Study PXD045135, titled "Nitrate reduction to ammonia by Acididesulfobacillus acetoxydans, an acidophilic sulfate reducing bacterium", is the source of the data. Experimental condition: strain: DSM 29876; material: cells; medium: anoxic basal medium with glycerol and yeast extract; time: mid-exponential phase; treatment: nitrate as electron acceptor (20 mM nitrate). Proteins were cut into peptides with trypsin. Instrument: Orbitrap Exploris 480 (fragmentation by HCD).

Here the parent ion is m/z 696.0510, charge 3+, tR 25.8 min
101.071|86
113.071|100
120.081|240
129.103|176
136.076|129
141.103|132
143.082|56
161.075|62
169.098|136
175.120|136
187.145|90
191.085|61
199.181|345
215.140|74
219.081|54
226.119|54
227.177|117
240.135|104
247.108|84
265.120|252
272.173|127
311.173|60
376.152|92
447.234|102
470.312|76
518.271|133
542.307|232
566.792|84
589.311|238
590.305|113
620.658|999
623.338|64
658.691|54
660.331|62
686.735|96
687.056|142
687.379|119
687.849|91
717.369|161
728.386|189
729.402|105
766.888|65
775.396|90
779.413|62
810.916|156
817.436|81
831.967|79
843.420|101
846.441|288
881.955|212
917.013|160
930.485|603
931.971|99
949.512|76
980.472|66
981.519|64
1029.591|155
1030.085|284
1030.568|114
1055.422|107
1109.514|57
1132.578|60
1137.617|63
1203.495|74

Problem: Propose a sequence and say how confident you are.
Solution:
1) LLPAAAQALKEHDWPGNVR, probability 99%

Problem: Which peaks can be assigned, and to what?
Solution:
  101.071 immonium Q
  175.120 y1+
  199.181 a2+
  227.177 b2+
  240.135 int(PAA)
  311.173 int(PAAA)
  542.307 y5+
  620.658 y17+++
  728.386 y6+
  766.888 y13-NH3++
  775.396 y13++
  810.916 y14++
  843.420 y7+
  846.441 y15++
  881.955 y16++
  930.485 y17++
  980.472 y8+
  1109.514 y9+
Probable second peptide in the scan: EYTLTNPQGLHARPASLLVQAAGQSR (4+), giving y4+ 447.234, y5+ 518.271, y6+ 589.311, y7+ 717.369